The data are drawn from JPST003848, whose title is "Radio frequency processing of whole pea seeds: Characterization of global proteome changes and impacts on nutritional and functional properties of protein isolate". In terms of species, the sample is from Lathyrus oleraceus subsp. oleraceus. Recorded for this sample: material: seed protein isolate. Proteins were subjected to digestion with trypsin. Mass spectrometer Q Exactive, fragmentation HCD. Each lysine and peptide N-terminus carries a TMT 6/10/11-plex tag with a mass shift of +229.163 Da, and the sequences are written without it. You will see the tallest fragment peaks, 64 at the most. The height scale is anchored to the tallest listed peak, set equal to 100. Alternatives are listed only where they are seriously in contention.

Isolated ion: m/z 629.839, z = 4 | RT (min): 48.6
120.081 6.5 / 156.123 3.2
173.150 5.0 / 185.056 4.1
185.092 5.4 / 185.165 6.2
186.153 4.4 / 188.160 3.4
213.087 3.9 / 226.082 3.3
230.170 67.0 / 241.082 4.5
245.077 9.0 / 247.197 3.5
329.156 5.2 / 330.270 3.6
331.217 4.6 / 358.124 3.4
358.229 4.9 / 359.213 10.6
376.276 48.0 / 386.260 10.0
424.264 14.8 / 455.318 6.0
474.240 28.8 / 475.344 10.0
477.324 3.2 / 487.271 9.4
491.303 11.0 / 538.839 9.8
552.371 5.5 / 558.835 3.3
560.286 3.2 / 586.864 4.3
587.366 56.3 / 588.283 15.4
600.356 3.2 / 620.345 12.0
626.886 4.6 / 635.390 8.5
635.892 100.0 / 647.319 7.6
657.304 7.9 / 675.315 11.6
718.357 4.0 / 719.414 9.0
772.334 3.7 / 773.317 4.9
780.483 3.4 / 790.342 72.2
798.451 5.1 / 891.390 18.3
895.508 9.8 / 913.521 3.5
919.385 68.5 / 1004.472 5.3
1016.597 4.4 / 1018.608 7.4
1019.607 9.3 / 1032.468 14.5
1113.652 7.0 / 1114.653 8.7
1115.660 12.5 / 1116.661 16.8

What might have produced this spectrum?
EDNSDELVDPPKVEDK
Estimated confidence: confident, 99%

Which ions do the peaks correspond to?
185.092 is int(DP-CO) | 213.087 is int(DP) | 230.170 is cleaved tag | 245.077 is int(DE) | 331.217 is a1 | 359.213 is b1 | 376.276 is y1 | 424.264 is y7^3 | 455.318 is int(PK) | 474.240 is b2 | 491.303 is y2 | 538.839 is y5^2 | 552.371 is int(PPK) | 560.286 is a3 | 587.366 is y6^2 | 588.283 is b3 | 620.345 is y3 | 626.886 is y7-H2O^2 | 635.892 is y7^2 | 647.319 is a4 | 657.304 is b4-H2O | 675.315 is b4 | 719.414 is y4 | 772.334 is b5-H2O | 773.317 is b5-NH3 | 780.483 is int(PPKVE) | 790.342 is b5 | 798.451 is int(PKVED) | 891.390 is a6 | 895.508 is int(PPKVED) | 919.385 is b6 | 1004.472 is a7 | 1032.468 is b7

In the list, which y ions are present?
y1, y2, y3, y4, y5, y6 and y7.

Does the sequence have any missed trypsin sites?
n = 1; after K12.

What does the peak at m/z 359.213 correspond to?
mz=359.213; ion=b1; description=the first residue (E), charge 1+